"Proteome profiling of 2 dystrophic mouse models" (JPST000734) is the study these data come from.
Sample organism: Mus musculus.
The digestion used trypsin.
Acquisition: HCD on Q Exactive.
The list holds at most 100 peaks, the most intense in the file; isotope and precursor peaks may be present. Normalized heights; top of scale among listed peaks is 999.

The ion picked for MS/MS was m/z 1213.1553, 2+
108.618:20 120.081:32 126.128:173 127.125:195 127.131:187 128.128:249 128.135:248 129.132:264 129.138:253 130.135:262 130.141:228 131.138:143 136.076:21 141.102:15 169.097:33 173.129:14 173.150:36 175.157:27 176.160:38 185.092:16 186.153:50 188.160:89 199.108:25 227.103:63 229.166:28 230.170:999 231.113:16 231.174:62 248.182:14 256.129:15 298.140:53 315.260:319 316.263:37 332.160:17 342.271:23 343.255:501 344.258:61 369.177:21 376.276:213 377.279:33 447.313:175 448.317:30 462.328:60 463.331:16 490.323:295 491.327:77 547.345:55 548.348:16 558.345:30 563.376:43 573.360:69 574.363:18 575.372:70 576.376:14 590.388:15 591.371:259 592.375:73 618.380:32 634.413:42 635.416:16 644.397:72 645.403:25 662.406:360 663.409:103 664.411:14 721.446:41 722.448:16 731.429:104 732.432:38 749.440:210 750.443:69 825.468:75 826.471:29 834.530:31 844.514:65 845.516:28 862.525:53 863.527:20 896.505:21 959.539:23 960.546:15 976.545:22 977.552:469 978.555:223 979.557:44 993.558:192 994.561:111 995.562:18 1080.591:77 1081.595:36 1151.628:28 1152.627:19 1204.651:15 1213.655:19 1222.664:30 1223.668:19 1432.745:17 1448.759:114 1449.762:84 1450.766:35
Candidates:
1) [TMT6plex]-IFTASLDPEAASPAYSQAK[TMT6plex]	99%
PTMs: a TMT 6/10/11-plex tag on the N-terminus and a TMT 6/10/11-plex tag on K19
Theoretical neutral mass: 2424.2942 Da
Mass error: +0.7 ppm
Identified fragments:
376.276,y1
447.313,y2
575.372,y3
825.468,y5
896.505,y6
993.558,y7
1080.591,y8
1151.628,y9
1222.664,y10
1448.759,y12
343.255,b1
490.323,b2
591.371,b3
662.406,b4
749.440,b5
862.525,b6
977.552,b7
1432.745,b12
558.345,y3-17
573.360,b3-18
644.397,b4-18
731.429,b5-18
844.514,b6-18
959.539,b7-18
315.260,a1
462.328,a2
563.376,a3
634.413,a4
721.446,a5
834.530,a6
1204.651,p-17^2
141.102,internal PA-28
169.097,internal PA
185.092,internal SP
199.108,internal PE-28
227.103,internal PE
256.129,internal ASP
298.140,internal PEA
332.160,internal PAY
369.177,internal PEAA
120.081,immonium F
136.076,immonium Y
230.170,intact tag
126.128,reporter ion
127.125,reporter ion
127.131,reporter ion
128.128,reporter ion
128.135,reporter ion
129.132,reporter ion
129.138,reporter ion
130.135,reporter ion
130.141,reporter ion
131.138,reporter ion
231.174,intact tag+i
316.263,a1+i
344.258,b1+i
377.279,y1+i
448.317,y2+i
463.331,a2+i
491.327,b2+i
574.363,b3-18+i
576.376,y3+i
592.375,b3+i
635.416,a4+i
645.403,b4-18+i
663.409,b4+i
664.411,b4+2i
722.448,a5+i
732.432,b5-18+i
750.443,b5+i
826.471,y5+i
845.516,b6-18+i
863.527,b6+i
960.546,b7-18+i
978.555,b7+i
979.557,b7+2i
994.561,y7+i
995.562,y7+2i
1081.595,y8+i
1152.627,y9+i
1223.668,y10+i
1449.762,y12+i
1450.766,y12+2i